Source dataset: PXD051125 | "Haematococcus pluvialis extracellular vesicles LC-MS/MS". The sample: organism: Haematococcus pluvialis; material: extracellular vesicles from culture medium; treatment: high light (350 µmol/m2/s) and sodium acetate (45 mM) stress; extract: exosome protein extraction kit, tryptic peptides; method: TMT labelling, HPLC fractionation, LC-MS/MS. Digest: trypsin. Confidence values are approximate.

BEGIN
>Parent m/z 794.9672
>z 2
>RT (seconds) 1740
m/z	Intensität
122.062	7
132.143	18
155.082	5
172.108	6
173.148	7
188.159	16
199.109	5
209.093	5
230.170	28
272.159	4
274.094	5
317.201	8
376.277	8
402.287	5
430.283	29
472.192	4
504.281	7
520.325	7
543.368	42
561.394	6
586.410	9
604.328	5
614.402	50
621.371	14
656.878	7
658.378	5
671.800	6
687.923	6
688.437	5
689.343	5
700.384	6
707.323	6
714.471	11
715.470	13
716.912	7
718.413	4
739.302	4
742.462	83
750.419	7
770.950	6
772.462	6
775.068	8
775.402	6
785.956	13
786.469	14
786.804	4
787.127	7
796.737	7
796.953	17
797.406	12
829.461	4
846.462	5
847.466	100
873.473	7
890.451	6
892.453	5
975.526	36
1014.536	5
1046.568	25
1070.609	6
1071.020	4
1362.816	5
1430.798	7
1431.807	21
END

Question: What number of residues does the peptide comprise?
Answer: Length: 11 residues.

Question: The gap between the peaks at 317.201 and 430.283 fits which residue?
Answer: Delta = 113.082; match: leucine or isoleucine (L/I) (residue mass 113.084).

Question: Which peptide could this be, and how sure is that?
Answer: [TMT6plex]-SLLAQPETSGK[TMT6plex]
Confidence: near certain, 99%

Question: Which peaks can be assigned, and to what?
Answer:
- 847.47: y6
- 742.46: b5
- 614.40: b4
- 543.37: b3
- 975.53: y7
- 430.28: b2
- 230.17: tag ion
- 1046.57: y8
- 621.37: y4
- 785.96: prec-H2O++
- 714.47: a5
- 586.41: a4
- 317.20: b1
- 376.28: y1
- 520.33: y3
- 750.42: y5
- 402.29: a2
- 829.46: y6-H2O